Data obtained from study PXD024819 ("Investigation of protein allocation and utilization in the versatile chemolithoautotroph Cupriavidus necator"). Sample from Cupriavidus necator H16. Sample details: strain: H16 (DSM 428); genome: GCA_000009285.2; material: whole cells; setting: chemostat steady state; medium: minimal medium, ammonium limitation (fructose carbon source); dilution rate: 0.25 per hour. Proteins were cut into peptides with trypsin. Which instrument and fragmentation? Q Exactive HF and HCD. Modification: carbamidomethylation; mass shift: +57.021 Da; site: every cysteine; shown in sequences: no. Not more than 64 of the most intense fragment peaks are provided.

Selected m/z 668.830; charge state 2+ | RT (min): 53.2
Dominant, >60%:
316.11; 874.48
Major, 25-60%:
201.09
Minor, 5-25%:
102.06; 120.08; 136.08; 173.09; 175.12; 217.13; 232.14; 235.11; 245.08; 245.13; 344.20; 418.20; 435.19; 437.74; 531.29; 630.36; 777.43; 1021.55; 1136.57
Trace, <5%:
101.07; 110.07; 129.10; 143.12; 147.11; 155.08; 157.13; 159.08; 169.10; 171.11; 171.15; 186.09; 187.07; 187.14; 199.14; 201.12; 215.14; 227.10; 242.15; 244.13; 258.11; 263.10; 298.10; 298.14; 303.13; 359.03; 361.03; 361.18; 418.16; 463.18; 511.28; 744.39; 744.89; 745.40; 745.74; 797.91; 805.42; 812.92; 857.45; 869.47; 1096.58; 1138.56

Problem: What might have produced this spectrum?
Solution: AEDFPFVLGEGR - 99%

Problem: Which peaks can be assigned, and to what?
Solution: 102.06 is immonium E; 120.08 is immonium F; 143.12 is LG-28 internal; 159.08 is GE-28 internal; 171.11 is LG internal; 173.09 is a2; 175.12 is y1; 187.07 is GE internal; 201.09 is b2; 217.13 is FP-28 internal; 232.14 is y2; 235.11 is DF-28 internal; 245.08 is ED internal; 245.13 is FP internal; 263.10 is DF internal; 298.10 is b3-18; 316.11 is b3; 344.20 is PFV internal; 361.18 is y3; 418.20 is y4; 435.19 is a4; 437.74 is y8(2+); 463.18 is b4; 511.28 is y9(2+); 531.29 is y5; 630.36 is y6; 777.43 is y7; 857.45 is y8-17; 874.48 is y8; 1021.55 is y9; 1136.57 is y10

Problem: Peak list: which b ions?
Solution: b2, b3 and b4.

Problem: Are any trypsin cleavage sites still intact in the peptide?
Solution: Missed cleavages: none.

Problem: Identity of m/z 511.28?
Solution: The peak at m/z 511.28 is assigned to y9(2+), which represents the last 9 residues (FPFVLGEGR), charge 2+.